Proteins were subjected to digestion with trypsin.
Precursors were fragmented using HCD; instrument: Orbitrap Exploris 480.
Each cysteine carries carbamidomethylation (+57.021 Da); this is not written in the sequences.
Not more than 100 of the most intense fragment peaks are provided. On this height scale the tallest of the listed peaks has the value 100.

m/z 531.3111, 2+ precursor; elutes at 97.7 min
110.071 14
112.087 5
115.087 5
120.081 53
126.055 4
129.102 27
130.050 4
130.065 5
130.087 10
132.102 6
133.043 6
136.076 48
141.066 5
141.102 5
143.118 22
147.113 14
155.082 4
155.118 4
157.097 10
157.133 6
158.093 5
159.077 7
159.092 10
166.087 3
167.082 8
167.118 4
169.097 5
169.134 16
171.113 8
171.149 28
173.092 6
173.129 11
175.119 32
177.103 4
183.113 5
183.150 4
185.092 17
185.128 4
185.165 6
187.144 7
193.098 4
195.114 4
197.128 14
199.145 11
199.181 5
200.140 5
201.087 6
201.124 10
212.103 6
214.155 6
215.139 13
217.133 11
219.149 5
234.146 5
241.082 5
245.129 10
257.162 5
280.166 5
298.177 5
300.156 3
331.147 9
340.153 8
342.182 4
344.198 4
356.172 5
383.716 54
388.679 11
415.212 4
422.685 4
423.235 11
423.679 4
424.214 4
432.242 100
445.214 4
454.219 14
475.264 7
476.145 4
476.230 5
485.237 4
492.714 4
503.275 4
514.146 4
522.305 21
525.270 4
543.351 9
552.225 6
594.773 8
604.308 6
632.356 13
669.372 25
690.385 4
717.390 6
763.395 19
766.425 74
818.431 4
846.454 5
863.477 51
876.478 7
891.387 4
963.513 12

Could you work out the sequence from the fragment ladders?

Precursor: m/z 531.3111; charge: 2+; neutral mass: 1060.608 Da.

Reading from the C-terminal end, the y series starts at water plus a proton (19.018):
y1 175.119: +156.101 = R
y3 423.235: +248.116 = a gap that may be F + T (this step gives no order)
y4 522.305: +99.070 = V
y5 669.372: +147.067 = F
y6 766.425: +97.053 = P
y7 863.477: +97.052 = P
Gap between the last y ion and the whole peptide (MH+): 198.14 = a mass that would fit V + V

Result: [198.14]PPFV[248.116]R, incomplete where a mass is shown.

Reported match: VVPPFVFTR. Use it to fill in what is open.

198.14: VV, 198.137 by calculation
248.116: FT, 248.116 by calculation
The peptide's calculated mass is 1060.607 Da.

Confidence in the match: 99%
Fragment annotation: {"432.242": "y7²⁺", "766.425": "y6", "383.716": "y6²⁺", "120.081": "F immonium", "863.477": "y7", "175.119": "y1", "171.149": "a2", "669.372": "y5", "522.305": "y4", "169.134": "internal-VP-CO", "197.128": "internal-VP", "217.133": "internal-PF-CO", "423.235": "y3", "199.145": "b2", "245.129": "internal-PF", "112.087": "R-NH3 immonium", "158.093": "y1-NH3", "846.454": "y7-NH3", "195.114": "internal-PP", "167.118": "internal-PP-CO", "344.198": "internal-PFV", "342.182": "internal-PPF"}